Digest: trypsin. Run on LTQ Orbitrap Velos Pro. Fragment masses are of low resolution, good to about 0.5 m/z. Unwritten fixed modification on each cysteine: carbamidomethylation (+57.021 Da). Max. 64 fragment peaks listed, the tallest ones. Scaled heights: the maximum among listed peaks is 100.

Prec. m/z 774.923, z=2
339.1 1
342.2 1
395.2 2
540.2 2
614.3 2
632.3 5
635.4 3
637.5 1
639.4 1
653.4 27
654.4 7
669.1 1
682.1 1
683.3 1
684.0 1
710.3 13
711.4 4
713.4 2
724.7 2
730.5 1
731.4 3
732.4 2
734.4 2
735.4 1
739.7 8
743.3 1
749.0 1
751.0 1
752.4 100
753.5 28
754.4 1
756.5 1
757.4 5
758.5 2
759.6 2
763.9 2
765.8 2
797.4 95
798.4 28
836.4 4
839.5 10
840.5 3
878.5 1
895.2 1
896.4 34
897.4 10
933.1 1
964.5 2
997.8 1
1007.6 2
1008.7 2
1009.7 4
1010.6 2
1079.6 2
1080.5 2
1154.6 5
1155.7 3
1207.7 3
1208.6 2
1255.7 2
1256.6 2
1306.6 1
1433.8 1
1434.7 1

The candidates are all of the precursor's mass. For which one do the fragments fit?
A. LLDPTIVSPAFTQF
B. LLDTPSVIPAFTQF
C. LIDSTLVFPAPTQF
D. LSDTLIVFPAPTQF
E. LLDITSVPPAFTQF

A. How many b and y ions does each candidate match? 14 for A, 10 for B, 5 for C, 3 for D and 8 for E.

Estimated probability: 99%
Explained peaks:
y3	395.2
b5	540.2
b6-H2O	635.4
b6	653.4
b6 13C	654.4
y6	710.3
y6 13C	711.4
b7-H2O	734.4
b7-H2O 13C	735.4
b7	752.4
b7 13C	753.5
y7	797.4
y7 13C	798.4
b8	839.5
b8 13C	840.5
y8	896.4
y8 13C	897.4
b10	1007.6
b10 13C	1008.7
y9	1009.7
y9 13C	1010.6
b11	1154.6
b11 13C	1155.7
y11	1207.7
y11 13C	1208.6
b12	1255.7
b12 13C	1256.6